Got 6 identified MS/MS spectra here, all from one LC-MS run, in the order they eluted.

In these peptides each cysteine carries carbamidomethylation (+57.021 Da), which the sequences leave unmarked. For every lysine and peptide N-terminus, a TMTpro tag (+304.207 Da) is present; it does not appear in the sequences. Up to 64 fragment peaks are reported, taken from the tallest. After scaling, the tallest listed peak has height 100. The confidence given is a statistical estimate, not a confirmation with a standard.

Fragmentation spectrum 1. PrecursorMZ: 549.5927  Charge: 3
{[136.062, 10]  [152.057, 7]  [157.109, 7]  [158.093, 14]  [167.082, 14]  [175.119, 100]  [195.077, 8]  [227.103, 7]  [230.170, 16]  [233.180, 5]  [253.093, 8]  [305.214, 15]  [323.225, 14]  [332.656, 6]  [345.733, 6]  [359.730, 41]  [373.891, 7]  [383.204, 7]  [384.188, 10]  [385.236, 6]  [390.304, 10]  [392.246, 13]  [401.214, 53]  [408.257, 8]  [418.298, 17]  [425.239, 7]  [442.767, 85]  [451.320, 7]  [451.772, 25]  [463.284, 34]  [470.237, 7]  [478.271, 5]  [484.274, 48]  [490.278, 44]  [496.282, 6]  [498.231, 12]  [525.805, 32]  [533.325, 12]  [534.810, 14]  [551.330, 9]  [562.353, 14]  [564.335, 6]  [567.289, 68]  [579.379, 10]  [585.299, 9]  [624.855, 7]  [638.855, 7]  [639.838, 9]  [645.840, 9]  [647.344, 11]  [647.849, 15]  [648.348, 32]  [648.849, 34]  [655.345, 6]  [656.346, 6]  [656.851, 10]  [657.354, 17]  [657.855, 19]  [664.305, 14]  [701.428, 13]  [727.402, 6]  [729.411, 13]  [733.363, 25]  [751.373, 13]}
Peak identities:
  175.119 y1
  401.214 y3
  392.246 b1
  463.284 b2
  562.353 b3
  359.730 b4++
  408.257 b5++
  157.109 y1-H2O
  158.093 y1-NH3
  383.204 y3-H2O
  384.188 y3-NH3
  470.237 y4-H3PO4
  567.289 y5-H3PO4
  701.428 b4-NH3
  442.767 b6-H3PO4++
  227.103 internal-PE
  305.214 cleaved tag
Shortlist:
1. SAVRPS(+79.97)PS(+79.97)PER (99%)
Theoretical neutral mass: 1645.7551 Da; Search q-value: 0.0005; Protein: Serine/arginine repetitive matrix protein 2 (Srrm2, Q8BTI8)

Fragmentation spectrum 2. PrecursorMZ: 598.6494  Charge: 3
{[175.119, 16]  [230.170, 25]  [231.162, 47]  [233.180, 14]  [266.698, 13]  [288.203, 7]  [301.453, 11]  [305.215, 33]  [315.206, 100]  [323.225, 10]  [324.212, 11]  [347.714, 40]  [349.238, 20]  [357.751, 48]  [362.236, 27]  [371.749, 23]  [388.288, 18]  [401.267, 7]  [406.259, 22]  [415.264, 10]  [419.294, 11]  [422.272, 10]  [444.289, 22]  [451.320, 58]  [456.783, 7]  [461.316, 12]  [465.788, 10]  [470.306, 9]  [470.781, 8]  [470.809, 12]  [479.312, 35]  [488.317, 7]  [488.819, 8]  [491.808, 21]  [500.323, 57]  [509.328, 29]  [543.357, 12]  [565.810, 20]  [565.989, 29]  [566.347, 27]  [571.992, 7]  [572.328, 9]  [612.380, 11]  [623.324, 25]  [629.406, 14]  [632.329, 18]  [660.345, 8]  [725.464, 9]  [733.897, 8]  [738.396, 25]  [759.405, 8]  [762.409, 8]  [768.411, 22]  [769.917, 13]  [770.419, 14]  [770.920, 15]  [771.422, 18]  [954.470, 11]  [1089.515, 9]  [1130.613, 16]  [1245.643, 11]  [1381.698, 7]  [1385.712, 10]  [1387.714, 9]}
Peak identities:
  451.320 y1
  566.347 y2
  738.396 y4
  954.470 y6
  461.316 b1
  231.162 b1++
  543.357 b2-NH3
  629.406 b3-H3PO4
  315.206 b3-H3PO4++
  371.749 b4-H3PO4++
  415.264 b5-H3PO4++
  1130.613 b8-H3PO4
  565.810 b8-H3PO4++
  1245.643 b9-H3PO4
  623.324 b9-H3PO4++
  565.989 precursor-H3PO4+++
  305.215 cleaved tag
Shortlist:
1. RVS(+79.97)ISEGDDK (99%)
Theoretical neutral mass: 1792.9217 Da; Protein: rRNA 2'-O-methyltransferase fibrillarin (Fbl, P35550)

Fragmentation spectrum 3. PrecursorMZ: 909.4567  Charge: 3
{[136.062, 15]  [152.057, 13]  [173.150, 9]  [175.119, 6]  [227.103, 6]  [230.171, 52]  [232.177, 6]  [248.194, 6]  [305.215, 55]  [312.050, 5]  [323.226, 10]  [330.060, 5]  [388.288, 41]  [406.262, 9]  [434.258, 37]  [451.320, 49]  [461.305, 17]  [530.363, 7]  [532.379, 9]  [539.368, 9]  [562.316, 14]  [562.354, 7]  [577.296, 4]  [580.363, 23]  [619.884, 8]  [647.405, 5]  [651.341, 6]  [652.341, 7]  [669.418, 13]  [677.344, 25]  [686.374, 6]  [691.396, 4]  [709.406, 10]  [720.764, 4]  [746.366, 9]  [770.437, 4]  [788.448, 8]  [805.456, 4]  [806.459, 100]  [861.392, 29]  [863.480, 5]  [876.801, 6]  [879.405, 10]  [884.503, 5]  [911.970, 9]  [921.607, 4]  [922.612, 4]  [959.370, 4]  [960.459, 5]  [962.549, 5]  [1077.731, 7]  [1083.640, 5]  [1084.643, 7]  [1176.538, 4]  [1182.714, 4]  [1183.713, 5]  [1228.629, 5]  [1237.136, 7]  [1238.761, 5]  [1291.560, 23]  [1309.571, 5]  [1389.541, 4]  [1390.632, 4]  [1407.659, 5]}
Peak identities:
  451.320 y1
  580.363 y2
  709.406 y3
  806.459 y4
  1238.761 y5
  619.884 y5++
  669.418 y6++
  884.503 y10++
  434.258 b1
  562.316 b2
  677.344 b3
  959.370 b5
  1389.541 b9
  562.354 y2-H2O
  691.396 y3-H2O
  788.448 y4-H2O
  746.366 b4-H3PO4
  861.392 b5-H3PO4
  960.459 b6-H3PO4
  1176.538 b8-H3PO4
  1291.560 b9-H3PO4
  1390.632 b10-H3PO4
  911.970 b11-H3PO4++
  406.262 a1
  876.801 precursor-H3PO4+++
  227.103 internal-PE
  530.363 internal-KP
  532.379 internal-VK
  647.405 internal-DVK
  305.215 cleaved tag
Shortlist:
1. EQDS(+79.97)DVSEDVKPEEK (98%)
Theoretical neutral mass: 2725.3517 Da; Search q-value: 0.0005; Protein: SWI/SNF complex subunit SMARCC1 (Smarcc1, P97496)

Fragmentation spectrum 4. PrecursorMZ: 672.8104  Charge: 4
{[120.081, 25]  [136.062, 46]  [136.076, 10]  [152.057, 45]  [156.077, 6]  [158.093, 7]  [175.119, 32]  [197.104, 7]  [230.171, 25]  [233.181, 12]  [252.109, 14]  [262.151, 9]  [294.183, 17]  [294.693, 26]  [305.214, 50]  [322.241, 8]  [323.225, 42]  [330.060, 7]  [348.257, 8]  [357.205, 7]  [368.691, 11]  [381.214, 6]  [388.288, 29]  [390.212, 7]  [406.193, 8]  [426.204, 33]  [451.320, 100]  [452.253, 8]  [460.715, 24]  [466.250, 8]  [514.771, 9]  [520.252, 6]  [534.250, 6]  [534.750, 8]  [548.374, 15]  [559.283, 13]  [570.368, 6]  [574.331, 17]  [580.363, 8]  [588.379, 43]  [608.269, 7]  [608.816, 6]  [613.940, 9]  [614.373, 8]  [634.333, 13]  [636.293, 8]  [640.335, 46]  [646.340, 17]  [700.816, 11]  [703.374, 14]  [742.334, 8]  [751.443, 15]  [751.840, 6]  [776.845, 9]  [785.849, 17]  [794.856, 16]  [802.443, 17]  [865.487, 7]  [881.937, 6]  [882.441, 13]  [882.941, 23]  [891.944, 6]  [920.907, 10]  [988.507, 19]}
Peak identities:
  451.320 y1
  588.379 y2
  294.693 y2++
  751.443 y3
  865.487 y4
  368.691 b3++
  426.204 b4++
  570.368 y2-H2O
  460.715 b5-H3PO4++
  534.250 b6-H3PO4++
  636.293 b8-H3PO4++
  700.816 b9-H3PO4++
  794.856 b11-H3PO4++
  120.081 immonium F
  136.076 immonium Y
  305.214 cleaved tag
  534.750 b6-H3PO4++ isotope
Shortlist:
1. CRDDS(+79.97)FFGETSHNYHK (99%)
Theoretical neutral mass: 2687.2085 Da; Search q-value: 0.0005

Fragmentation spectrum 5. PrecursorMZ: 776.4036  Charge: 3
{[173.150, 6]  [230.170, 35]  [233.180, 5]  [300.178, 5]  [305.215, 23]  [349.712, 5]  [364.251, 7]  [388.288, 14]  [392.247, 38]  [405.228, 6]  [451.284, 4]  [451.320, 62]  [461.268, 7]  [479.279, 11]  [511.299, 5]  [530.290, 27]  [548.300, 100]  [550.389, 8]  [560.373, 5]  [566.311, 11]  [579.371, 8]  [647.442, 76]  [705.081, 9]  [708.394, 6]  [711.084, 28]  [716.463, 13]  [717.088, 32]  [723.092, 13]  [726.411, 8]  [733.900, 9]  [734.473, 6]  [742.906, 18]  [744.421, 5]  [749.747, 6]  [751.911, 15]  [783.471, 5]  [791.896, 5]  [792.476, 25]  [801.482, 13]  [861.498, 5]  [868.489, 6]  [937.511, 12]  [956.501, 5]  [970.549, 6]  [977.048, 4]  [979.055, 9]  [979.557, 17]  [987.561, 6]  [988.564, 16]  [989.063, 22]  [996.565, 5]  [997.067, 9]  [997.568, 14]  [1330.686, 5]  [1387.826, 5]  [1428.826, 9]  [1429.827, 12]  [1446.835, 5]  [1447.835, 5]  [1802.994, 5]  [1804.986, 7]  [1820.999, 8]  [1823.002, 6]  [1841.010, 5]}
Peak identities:
  451.320 y1
  550.389 y2
  647.442 y3
  970.549 y5
  392.247 b1
  479.279 b2
  716.463 y4-H3PO4
  579.371 y8-H3PO4++
  1387.826 y10-H3PO4
  792.476 y12-H3PO4++
  461.268 b2-H2O
  548.300 b3-H3PO4
  744.421 b5-H3PO4
  708.394 b11-H3PO4++
  791.896 b12-H3PO4++
  364.251 a1
  451.284 a2
  305.215 cleaved tag
Shortlist:
1. SSS(+79.97)PVTELTARS(+79.97)PVK (85%)
2. SSS(+79.97)PVTELT(+79.97)ARSPVK (10%)
These differ only in where the modification sits.
Theoretical neutral mass: 2326.1832 Da; Protein: Serine/arginine repetitive matrix protein 2 (Srrm2, Q8BTI8)

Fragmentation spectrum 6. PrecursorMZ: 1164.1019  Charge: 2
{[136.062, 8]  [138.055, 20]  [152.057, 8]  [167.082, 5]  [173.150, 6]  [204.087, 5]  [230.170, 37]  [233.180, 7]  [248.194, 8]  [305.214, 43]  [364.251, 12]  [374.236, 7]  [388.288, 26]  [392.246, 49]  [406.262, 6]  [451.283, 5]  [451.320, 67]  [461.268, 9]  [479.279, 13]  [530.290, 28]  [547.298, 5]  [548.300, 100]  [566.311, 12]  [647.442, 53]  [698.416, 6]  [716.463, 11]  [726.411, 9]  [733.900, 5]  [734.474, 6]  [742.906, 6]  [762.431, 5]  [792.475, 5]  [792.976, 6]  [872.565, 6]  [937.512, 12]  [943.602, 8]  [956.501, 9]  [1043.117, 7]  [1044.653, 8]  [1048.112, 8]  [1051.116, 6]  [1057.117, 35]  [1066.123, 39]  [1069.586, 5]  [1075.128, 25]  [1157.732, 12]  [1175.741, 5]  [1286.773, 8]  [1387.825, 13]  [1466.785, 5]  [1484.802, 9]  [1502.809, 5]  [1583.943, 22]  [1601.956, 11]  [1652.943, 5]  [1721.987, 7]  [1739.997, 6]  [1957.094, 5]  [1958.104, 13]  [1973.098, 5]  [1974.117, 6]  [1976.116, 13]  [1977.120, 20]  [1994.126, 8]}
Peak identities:
  451.320 y1
  647.442 y3
  392.246 b1
  479.279 b2
  716.463 y4-H3PO4
  872.565 y5-H3PO4
  943.602 y6-H3PO4
  1044.653 y7-H3PO4
  1157.732 y8-H3PO4
  1286.773 y9-H3PO4
  1387.825 y10-H3PO4
  1583.943 y12-H3PO4
  792.475 y12-H3PO4++
  461.268 b2-H2O
  548.300 b3-H3PO4
  364.251 a1
  451.283 a2
  305.214 cleaved tag
  792.976 y12-H3PO4++ isotope
Shortlist:
1. SSS(+79.97)PVTELTARS(+79.97)PVK (98%)
Theoretical neutral mass: 2326.1832 Da; Protein: Serine/arginine repetitive matrix protein 2 (Srrm2, Q8BTI8)

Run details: Sample: Mus musculus. The sample: run type: fraction series; material: leukemia cells from xenograft; health: CRLF2-rearranged Ph-like B-cell acute lymphoblastic leukemia; treatment: ruxolitinib in vivo; extract: TiO2 phosphopeptide enrichment; mixed channels: ruxolitinib 0, 3, 7, 28, 56 days in two xenograft models; fraction: 8. The protein sample was treated with trypsin for digestion. Acquisition: HCD on Q Exactive HF.